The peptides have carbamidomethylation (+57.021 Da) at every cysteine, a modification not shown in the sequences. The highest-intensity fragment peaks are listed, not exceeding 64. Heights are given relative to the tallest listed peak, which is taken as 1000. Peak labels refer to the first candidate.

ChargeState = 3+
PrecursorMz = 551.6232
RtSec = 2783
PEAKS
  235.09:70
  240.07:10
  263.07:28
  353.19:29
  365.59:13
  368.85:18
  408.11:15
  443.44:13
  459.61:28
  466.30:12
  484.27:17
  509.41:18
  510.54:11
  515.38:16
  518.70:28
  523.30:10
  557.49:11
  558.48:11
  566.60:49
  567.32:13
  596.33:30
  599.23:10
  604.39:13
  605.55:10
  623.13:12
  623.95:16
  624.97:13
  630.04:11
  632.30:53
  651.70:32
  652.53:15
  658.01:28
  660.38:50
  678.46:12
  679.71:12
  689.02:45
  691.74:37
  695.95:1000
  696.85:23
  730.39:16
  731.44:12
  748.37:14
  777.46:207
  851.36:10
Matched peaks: 596.33: y(10)^2+; 660.38: y(11)^2+; 695.95: y(12)^2+; 777.46: y(13)^2+; 518.70: y(13)^3+; 263.07: b(2); 235.09: a(2)
Proposed sequence: VYAQNLIDDKQFAK [99%]
PTMs: none | Elemental formula: C75H117N19O23 | Error: -5.6 ppm | Explained intensity: 67% | Bond coverage: 4 of 13 | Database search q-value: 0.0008 | Measured neutral mass: 1651.848 Da | Residues the ladder does not order: N5-K14

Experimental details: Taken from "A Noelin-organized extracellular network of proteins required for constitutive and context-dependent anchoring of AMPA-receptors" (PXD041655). Organisms in this study: Mus musculus and Rattus norvegicus. Conditions of this sample: method: Orbitrap Elite, nanoLC-MS/MS, CID top-10, positive; genotype: wild type; treatment: affinity purification with anti-His-tag antibody. Enzymatic digestion was performed using trypsin. For these spectra the fragmentation method was CID. Fragment m/z values are accurate only to about 0.5.